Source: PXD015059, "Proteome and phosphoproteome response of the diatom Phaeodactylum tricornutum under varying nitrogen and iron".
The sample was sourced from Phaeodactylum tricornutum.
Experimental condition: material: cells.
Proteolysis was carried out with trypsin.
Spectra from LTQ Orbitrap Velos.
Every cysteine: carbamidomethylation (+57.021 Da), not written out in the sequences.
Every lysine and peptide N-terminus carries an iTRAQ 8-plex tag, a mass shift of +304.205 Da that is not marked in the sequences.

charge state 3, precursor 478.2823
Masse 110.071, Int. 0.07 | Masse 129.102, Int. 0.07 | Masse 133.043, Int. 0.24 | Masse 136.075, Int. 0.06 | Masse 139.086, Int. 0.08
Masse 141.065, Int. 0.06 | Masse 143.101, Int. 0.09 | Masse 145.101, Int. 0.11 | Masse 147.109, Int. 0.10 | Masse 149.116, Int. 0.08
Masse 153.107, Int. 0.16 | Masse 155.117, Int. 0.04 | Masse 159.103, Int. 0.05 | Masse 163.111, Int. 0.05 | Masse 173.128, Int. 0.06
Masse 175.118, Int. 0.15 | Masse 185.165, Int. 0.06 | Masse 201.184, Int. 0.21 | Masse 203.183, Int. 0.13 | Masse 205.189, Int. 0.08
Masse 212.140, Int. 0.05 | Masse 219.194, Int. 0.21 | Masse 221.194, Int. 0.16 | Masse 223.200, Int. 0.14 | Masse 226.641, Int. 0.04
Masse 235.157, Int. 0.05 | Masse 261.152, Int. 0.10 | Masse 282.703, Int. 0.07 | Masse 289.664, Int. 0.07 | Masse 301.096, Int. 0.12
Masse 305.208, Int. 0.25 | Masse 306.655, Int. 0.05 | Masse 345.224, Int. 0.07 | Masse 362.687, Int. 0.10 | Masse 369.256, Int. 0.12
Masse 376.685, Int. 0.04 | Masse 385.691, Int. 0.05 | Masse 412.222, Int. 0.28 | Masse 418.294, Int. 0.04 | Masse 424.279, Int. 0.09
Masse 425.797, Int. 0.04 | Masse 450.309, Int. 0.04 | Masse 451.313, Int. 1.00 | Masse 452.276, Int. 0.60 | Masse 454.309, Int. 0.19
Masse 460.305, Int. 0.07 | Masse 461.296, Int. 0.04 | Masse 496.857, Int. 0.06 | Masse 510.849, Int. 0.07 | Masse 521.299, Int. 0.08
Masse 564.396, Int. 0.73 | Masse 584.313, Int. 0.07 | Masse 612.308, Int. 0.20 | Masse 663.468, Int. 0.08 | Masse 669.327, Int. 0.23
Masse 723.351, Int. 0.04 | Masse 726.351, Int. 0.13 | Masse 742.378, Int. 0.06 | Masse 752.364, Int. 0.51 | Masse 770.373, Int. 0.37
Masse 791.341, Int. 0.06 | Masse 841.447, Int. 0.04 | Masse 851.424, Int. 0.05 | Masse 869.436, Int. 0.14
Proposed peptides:
1) FCGTVLK (very strong, 99%)
Modifications: only the fixed ones
Elemental formula: C51[13C]14H109N15[15N]2O16S
Mass error: -8.3 ppm
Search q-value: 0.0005
Protein match: Large ribosomal subunit protein uL15/eL18 domain-containing protein (PTTT1_LOCUS36410, A0A8J9SA13)
Organism: Phaeodactylum tricornutum
Measured neutral mass: 1431.825 Da
Residues the ladder does not order: none
Matched peaks: immonium C(cam) at 133.043 | y2(2+) at 282.703 | tag ion at 305.208 | a1 at 424.279 | y1 at 451.313 | b1 at 452.276 | y2 at 564.396 | a2 at 584.313 | b2 at 612.308 | y3 at 663.468 | b3 at 669.327 | a4 at 742.378 | b4-H2O at 752.364 | b4 at 770.373 | a5 at 841.447 | b5-H2O at 851.424 | b5 at 869.436